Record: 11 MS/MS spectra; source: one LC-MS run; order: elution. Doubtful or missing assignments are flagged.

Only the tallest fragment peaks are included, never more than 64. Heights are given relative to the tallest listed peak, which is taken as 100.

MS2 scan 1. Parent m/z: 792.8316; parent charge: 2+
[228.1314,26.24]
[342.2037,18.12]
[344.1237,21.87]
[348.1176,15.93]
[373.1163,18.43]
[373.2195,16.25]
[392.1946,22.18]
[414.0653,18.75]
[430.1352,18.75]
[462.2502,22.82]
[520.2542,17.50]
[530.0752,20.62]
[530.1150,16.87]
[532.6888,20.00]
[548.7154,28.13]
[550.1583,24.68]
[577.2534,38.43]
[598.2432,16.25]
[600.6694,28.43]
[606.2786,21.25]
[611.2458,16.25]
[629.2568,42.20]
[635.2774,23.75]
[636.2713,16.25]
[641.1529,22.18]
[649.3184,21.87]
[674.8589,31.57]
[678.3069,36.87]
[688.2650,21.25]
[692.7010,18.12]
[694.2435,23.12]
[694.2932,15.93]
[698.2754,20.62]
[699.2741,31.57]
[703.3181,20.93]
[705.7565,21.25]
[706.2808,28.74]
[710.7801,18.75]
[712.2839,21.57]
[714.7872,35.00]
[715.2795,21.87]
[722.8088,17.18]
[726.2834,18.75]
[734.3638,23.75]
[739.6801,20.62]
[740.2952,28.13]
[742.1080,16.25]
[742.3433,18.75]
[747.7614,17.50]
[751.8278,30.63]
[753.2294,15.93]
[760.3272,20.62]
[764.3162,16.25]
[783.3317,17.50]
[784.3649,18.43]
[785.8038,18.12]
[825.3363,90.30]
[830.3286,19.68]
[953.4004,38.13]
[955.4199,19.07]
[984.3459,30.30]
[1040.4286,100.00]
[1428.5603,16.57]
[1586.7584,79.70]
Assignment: GVQMESQM[Oxidation]TDASER
Confidence: 0.99
Peak annotations:
- 577.2534: y5
- 678.3069: y6
- 706.2808: y12-17(2+)
- 714.7872: y12(2+)
- 760.3272: b7
- 764.3162: y13(2+)
- 825.3363: y7
- 953.4004: y8
- 1040.4286: y9
- 1428.5603: y12

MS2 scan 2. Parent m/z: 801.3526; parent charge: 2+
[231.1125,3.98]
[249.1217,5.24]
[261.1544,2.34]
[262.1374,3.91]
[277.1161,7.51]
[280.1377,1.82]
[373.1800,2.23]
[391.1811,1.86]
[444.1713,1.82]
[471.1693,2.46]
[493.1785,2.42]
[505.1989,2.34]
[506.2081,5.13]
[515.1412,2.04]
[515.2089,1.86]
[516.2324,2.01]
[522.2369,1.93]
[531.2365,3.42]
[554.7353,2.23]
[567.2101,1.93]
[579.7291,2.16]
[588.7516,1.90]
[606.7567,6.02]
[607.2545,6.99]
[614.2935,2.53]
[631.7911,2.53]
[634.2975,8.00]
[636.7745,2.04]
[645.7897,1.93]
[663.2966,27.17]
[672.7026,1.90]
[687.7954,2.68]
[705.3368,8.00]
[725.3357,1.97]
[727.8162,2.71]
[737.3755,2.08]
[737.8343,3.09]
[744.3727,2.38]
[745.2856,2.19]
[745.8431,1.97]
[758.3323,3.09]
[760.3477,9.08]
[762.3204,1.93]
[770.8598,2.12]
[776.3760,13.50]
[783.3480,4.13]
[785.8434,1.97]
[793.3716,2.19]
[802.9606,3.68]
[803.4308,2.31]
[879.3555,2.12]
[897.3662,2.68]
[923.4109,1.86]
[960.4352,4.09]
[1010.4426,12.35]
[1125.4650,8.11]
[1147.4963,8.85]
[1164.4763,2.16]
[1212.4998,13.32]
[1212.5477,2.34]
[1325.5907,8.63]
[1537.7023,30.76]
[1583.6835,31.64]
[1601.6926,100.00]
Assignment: EFLSDSM[Oxidation]AAKDEDK
Confidence: 0.99
Peak annotations:
- 249.1217: a2
- 262.1374: y2
- 277.1161: b2
- 391.1811: y3
- 506.2081: y4
- 554.7353: y10-17(2+)
- 606.7567: y11(2+)
- 607.2545: y11(2+) M+1
- 634.2975: y5
- 663.2966: y12(2+)
- 705.3368: y6
- 727.8162: y13-18(2+)
- 776.3760: y7
- 879.3555: b8-18
- 897.3662: b8
- 923.4109: y8
- 1010.4426: y9
- 1125.4650: y10
- 1212.4998: y11
- 1325.5907: y12
- 1601.6926: prec

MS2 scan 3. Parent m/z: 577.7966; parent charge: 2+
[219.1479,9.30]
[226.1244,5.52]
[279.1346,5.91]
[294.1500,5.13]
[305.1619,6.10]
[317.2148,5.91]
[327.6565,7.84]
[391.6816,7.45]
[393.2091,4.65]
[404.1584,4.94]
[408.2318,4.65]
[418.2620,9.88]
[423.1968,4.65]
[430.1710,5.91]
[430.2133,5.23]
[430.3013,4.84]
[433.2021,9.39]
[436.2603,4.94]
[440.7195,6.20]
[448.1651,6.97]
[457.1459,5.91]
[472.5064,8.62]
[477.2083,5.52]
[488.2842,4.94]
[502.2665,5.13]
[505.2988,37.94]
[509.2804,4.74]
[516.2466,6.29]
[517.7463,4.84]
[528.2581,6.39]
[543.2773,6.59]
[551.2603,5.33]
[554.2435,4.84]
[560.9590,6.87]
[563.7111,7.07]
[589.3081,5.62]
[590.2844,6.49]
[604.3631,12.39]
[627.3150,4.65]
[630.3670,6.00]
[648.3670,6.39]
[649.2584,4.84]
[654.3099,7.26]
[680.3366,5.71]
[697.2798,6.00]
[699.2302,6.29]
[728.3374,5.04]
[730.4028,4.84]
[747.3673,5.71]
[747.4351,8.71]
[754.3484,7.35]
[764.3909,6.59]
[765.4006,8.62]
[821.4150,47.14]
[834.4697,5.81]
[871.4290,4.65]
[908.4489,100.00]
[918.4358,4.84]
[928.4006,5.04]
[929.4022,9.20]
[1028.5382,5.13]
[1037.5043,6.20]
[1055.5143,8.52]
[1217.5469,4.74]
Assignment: VFSGC[Carbamidomethyl]VSTGLK
Confidence: 0.99
Peak annotations:
- 219.1479: a2
- 317.2148: y3
- 404.1584: int. SGC[Carbamidomethyl]V
- 418.2620: y4
- 505.2988: y5
- 528.2581: y10(2+)
- 604.3631: y6
- 747.3673: y7-17
- 764.3909: y7
- 821.4150: y8
- 908.4489: y9
- 1037.5043: y10-18
- 1055.5143: y10

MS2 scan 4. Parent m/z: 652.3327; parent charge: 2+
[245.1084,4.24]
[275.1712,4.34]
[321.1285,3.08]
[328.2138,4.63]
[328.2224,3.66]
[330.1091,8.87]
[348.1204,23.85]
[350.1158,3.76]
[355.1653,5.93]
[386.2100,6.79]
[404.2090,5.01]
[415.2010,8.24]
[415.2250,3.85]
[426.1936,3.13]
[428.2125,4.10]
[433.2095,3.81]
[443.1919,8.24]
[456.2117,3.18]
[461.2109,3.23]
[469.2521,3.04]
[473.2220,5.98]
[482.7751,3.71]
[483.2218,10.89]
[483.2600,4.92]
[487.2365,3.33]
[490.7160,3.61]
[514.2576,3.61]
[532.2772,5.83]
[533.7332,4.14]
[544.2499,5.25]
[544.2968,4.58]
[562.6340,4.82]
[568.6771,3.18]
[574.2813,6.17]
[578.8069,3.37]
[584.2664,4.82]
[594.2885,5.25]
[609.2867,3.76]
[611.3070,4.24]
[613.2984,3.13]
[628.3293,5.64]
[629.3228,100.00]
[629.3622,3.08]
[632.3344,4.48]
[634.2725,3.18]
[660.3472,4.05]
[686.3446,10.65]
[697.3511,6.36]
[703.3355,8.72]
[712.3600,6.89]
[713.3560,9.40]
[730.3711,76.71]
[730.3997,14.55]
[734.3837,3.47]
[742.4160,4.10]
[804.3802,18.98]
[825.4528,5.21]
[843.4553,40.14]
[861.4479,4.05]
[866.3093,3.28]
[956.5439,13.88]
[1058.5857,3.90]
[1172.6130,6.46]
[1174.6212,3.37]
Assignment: MDTLLTPQEQK
Confidence: 0.99
Peak annotations:
- 275.1712: y2
- 328.2224: int. TLL
- 330.1091: b3-18
- 348.1204: b3
- 386.2100: y3-18
- 404.2090: y3
- 433.2095: a4
- 443.1919: b4-18
- 461.2109: b4
- 483.2218: int. PQEQ
- 514.2576: y4-18
- 532.2772: y4
- 574.2813: b5
- 611.3070: y5-18
- 629.3228: y5
- 712.3600: y6-18
- 713.3560: y6-17
- 730.3711: y6
- 825.4528: y7-18
- 843.4553: y7
- 956.5439: y8
- 1172.6130: y10

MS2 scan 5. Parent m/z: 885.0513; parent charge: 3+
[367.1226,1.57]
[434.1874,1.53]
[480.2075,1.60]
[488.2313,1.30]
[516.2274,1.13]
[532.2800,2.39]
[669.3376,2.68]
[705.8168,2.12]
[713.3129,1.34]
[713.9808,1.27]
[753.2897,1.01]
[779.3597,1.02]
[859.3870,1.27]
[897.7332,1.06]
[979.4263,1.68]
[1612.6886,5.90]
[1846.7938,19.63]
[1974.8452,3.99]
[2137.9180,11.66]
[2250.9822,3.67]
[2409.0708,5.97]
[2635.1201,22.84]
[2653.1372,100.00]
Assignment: EDGTIYQPHSDMC[Carbamidomethyl]VTSYHTAQGR
Confidence: 0.90
Peak annotations:
- 488.2313: a5
- 516.2274: b5
- 532.2800: y5
- 669.3376: y6
- 705.8168: y12(2+)
- 979.4263: y17-17(2+)
- 1612.6886: y14
- 1846.7938: y16
- 1974.8452: y17
- 2137.9180: y18
- 2250.9822: y19
- 2409.0708: y21
- 2653.1372: prec

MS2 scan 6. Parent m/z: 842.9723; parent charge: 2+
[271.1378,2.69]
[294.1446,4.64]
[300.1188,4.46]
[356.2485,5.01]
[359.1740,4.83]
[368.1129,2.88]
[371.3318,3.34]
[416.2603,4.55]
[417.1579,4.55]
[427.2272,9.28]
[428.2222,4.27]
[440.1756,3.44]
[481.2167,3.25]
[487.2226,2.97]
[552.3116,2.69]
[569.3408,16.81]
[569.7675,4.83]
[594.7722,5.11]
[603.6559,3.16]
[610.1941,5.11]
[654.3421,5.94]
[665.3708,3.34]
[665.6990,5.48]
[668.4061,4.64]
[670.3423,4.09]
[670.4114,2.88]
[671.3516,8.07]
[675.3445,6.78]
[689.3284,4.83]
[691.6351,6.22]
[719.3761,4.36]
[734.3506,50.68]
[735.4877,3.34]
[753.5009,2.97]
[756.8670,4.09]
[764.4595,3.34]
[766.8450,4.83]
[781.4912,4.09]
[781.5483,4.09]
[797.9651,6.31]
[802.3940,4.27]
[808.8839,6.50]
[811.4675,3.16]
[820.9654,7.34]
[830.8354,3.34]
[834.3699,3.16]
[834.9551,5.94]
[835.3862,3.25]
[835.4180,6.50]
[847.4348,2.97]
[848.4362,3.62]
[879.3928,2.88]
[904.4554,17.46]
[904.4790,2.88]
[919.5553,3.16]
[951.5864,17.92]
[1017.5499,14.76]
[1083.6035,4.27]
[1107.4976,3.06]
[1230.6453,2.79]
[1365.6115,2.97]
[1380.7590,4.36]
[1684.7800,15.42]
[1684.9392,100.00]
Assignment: IKNVNVIGIPQNTM[Oxidation]K
Confidence: 0.99
Peak annotations:
- 294.1446: y2
- 427.2272: int. NVNV
- 552.3116: b5-17
- 569.3408: b5
- 665.3708: y12(2+)
- 668.4061: b6
- 734.3506: y6
- 753.5009: a7
- 764.4595: b7-17
- 781.4912: b7
- 847.4348: y7
- 904.4554: y8
- 951.5864: b9
- 1017.5499: y9
- 1230.6453: y11
- 1684.9392: prec

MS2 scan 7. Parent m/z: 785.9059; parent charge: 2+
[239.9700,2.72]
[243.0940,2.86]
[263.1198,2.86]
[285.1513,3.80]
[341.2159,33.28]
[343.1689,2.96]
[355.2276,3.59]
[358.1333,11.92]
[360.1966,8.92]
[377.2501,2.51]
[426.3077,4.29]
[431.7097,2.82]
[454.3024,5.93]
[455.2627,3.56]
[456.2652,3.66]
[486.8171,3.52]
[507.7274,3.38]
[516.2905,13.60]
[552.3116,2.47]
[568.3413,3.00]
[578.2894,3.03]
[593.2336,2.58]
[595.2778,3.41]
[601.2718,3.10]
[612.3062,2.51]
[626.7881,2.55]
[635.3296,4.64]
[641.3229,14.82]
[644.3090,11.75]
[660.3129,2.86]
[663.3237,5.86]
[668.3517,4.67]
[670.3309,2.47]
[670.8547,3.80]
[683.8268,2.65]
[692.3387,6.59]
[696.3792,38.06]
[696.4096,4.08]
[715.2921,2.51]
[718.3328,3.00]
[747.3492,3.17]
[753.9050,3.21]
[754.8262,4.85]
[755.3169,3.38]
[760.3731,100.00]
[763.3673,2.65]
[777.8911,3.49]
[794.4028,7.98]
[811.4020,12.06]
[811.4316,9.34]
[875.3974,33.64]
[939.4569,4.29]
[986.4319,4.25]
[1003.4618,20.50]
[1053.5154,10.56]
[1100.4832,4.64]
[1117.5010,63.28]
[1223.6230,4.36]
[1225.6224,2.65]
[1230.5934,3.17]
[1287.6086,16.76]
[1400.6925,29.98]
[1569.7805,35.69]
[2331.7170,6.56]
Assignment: VAIGINQDPM[Oxidation]GVQGR
Confidence: 0.99
Peak annotations:
- 341.2159: b4
- 343.1689: y3-17
- 358.1333: int. NQD
- 360.1966: y3
- 426.3077: a5
- 454.3024: b5
- 516.2905: y5
- 568.3413: b6
- 612.3062: y12-64(2+)
- 644.3090: y12(2+)
- 663.3237: y6
- 692.3387: y13-17(2+)
- 696.3792: y7-64
- 696.4096: b7
- 753.9050: prec-64(2+)
- 760.3731: y7
- 794.4028: b8-17
- 811.4020: y8-64
- 811.4316: b8
- 875.3974: y8
- 939.4569: y9-64
- 986.4319: y9-17
- 1003.4618: y9
- 1100.4832: y10-17
- 1117.5010: y10
- 1230.5934: y11
- 1287.6086: y12
- 1400.6925: y13

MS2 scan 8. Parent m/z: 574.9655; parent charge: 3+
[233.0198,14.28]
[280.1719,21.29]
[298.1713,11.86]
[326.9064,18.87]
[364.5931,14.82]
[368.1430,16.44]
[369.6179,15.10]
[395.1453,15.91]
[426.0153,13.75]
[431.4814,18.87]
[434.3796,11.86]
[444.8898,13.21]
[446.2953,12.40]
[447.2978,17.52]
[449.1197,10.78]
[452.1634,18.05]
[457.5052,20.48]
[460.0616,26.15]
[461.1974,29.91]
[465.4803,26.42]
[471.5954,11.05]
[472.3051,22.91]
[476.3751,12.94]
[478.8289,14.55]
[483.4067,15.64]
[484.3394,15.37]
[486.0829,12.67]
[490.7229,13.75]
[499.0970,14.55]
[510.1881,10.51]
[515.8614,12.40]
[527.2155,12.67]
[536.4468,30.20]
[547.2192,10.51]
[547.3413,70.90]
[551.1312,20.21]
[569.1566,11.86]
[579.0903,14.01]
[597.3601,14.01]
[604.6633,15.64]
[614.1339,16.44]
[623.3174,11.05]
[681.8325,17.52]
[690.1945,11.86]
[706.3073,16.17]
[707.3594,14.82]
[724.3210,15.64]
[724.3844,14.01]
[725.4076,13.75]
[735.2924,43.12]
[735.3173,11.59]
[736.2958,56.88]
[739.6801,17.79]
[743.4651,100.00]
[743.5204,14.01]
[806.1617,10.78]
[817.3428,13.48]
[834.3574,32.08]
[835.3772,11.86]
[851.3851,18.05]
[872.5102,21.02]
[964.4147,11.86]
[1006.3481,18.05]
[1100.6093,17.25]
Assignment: QDEHLEVEPVTSVLK
Confidence: 0.90
Peak annotations:
- 446.2953: y4
- 490.7229: b8(2+)
- 510.1881: b4
- 547.3413: y5
- 597.3601: int. PVTSVL
- 735.2924: b6-17
- 743.4651: y7
- 834.3574: b7-17
- 851.3851: b7
- 872.5102: y8
- 1100.6093: y10

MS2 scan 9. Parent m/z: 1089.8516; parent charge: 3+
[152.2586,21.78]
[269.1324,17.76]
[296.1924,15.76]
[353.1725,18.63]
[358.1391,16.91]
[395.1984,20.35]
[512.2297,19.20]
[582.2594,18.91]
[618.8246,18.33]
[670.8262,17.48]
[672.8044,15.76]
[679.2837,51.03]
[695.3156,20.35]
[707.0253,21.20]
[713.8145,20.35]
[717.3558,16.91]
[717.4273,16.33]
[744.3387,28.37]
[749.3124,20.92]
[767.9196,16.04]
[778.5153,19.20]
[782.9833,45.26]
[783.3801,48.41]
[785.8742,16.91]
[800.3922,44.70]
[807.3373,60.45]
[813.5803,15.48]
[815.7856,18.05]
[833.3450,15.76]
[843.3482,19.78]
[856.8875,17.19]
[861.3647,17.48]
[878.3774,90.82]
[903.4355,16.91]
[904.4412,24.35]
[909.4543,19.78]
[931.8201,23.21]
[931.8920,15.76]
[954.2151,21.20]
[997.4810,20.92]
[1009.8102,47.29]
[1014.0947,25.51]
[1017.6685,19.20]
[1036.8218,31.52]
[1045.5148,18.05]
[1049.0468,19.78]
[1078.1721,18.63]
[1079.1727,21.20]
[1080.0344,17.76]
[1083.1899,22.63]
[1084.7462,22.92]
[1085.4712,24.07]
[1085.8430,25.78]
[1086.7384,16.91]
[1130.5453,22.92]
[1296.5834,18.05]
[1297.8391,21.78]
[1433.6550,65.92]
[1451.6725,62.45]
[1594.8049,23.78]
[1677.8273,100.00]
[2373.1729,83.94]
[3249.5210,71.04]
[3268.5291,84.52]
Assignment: AAVSDQLDNTYTTALLSYTFTLAQNQDM[Oxidation]R
Confidence: 0.90
Peak annotations:
- 358.1391: int. NQD
- 670.8262: y11(2+)
- 679.2837: y5
- 800.3922: b8
- 807.3373: y6
- 861.3647: y7-17
- 878.3774: y7
- 1045.5148: y18(2+)
- 1433.6550: b14-18
- 1451.6725: b14
- 1677.8273: b16
- 2373.1729: b22-17

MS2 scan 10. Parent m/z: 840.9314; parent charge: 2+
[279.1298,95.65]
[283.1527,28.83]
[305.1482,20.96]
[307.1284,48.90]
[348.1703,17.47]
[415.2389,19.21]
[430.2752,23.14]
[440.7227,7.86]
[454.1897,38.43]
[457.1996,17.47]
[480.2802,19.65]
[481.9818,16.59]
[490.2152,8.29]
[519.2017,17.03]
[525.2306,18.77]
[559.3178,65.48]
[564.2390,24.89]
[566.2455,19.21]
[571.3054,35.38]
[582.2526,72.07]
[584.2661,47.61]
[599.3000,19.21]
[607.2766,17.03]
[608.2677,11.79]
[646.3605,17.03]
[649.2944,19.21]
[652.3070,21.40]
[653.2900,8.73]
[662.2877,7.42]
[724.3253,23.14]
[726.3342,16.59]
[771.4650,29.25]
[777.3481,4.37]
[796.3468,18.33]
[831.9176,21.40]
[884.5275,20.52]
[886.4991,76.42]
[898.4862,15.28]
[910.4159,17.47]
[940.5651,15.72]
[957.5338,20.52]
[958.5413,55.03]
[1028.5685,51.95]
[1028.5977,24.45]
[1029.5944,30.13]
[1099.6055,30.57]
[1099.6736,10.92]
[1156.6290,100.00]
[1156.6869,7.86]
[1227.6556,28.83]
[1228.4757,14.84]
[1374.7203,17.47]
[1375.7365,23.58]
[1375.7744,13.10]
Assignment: QHMGQAGRERVQQR
Confidence: 0.60
Peak annotations:
- 454.1897: b4
- 564.2390: b5-18
- 582.2526: b5
- 653.2900: b6
- 831.9176: prec-18(2+)
- 1028.5685: y8
- 1099.6055: y9
- 1227.6556: y10

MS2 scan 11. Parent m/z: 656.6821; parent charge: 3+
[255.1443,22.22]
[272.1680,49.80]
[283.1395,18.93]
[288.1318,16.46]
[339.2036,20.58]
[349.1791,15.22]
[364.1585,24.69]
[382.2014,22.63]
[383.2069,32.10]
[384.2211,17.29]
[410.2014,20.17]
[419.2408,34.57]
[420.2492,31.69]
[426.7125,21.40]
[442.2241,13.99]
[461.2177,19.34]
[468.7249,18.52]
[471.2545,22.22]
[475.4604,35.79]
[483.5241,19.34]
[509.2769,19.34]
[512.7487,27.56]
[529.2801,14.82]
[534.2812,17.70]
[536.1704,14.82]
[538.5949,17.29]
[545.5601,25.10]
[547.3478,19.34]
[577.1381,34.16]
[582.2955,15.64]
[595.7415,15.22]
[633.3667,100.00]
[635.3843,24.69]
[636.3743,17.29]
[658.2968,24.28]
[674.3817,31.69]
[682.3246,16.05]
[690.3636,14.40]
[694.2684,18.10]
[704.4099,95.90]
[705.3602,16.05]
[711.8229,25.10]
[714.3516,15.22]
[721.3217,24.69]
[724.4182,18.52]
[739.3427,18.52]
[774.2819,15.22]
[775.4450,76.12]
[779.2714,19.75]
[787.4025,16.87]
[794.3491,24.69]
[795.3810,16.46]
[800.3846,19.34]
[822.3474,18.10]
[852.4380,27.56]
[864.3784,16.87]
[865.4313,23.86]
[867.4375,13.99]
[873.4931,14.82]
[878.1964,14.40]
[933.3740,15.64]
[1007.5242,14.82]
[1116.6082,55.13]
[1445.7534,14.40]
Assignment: IGAAASAFYINNAATIFPR
Confidence: 0.90
Peak annotations:
- 255.1443: y2-17
- 272.1680: y2
- 384.2211: b5
- 419.2408: y3
- 471.2545: b6
- 633.3667: y5
- 704.4099: y6
- 705.3602: y12-17(2+)
- 775.4450: y7
- 852.4380: b9
- 1116.6082: y10

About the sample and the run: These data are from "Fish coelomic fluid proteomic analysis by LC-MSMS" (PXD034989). Cleaved with trypsin. The mass spectrometer used for acquisition was timsTOF Pro.